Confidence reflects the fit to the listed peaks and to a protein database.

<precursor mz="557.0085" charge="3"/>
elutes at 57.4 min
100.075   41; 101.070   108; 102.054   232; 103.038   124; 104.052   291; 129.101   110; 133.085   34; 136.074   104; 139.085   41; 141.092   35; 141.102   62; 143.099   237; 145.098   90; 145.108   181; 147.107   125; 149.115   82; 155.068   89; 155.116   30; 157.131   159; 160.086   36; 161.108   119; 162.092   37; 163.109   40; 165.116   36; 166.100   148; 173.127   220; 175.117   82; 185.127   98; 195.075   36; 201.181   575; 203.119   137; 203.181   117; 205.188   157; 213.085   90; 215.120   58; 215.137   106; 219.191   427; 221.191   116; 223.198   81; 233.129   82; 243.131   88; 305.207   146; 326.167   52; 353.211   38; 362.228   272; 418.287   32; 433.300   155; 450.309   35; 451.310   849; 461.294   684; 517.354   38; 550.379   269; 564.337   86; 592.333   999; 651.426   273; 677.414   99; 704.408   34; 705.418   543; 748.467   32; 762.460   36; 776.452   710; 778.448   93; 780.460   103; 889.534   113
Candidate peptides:
- (itraq8)-GVMLAIETVK(itraq8) 0.99
Theoretical neutral mass: 1668.0105 Da | Intensity explained: 58% | Backbone bonds with an ion: 9 of 9 | Protein's organism: Drosophila melanogaster | Order not shown by the fragments: none
Peak labels:
* 102.054 = imm(E)
* 104.052 = imm(M)
* 157.131 = internal LA-28
* 185.127 = internal LA
* 215.137 = internal IE-28
* 243.131 = internal IE
* 305.207 = whole tag
* 362.228 = b1
* 433.300 = a2
* 451.310 = y1
* 461.294 = b2
* 550.379 = y2
* 564.337 = a3
* 592.333 = b3
* 651.426 = y3
* 705.418 = b4
* 762.460 = y4-18
* 776.452 = b5
* 780.460 = y4
* 889.534 = b6

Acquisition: Organism of origin: Drosophila melanogaster. Male reproductive systems (testis, accessory gland, ejaculatory duct and bulb) dissected; proteins extracted, digested, iTRAQ-labelled, phosphopeptides enriched with TiO2; LC-MS/MS on Q Exactive HF. The peptides result from digestion with trypsin. Measured on Q Exactive HF (HCD).